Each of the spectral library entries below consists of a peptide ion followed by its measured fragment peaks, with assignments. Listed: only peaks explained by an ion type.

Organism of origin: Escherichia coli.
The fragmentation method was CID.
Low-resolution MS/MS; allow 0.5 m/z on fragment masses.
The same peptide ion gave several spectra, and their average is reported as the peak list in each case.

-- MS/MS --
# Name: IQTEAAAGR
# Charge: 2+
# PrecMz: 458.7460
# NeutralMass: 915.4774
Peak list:
225.1 ... 28 [b(2)-NH3], 242.1 ... 66 [b(2)], 303.2 ... 20 [y(3)], 374.2 ... 33 [y(4)], 402.3 ... 21 [y(8)++]
445.1 ... 33 [y(5)], 449.6 ... 999 [precursor-H2O++], 574.2 ... 53 [y(6)], 575.2 ... 13 [y(6) isotope], 675.3 ... 384 [y(7)]
676.3 ... 100 [y(7) isotope]
Probability correct: 99%

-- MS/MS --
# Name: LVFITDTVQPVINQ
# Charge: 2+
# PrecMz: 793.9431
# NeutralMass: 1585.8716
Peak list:
261.1 ... 154 [y(2)], 570.4 ... 999 [y(5)], 571.4 ... 117 [y(5) isotope], 574.4 ... 97 [b(5)], 681.3 ... 161 [y(6)-NH3]
698.5 ... 489 [y(6)], 784.9 ... 250 [precursor-H2O++], 871.3 ... 324 [b(8)-H2O], 889.3 ... 609 [b(8)], 898.3 ... 105 [y(8)]
999.5 ... 147 [b(9)-H2O], 1013.4 ... 197 [y(9)], 1017.4 ... 701 [b(9)], 1018.5 ... 119 [b(9) isotope], 1114.5 ... 294 [y(10) or b(10)]
1195.7 ... 86 [b(11)-H2O], 1213.5 ... 293 [b(11)], 1214.6 ... 79 [b(11) isotope], 1227.7 ... 85 [y(11)], 1308.7 ... 136 [b(12)-H2O]
1326.5 ... 464 [b(12)], 1327.6 ... 146 [b(12) isotope]
Probability correct: 99%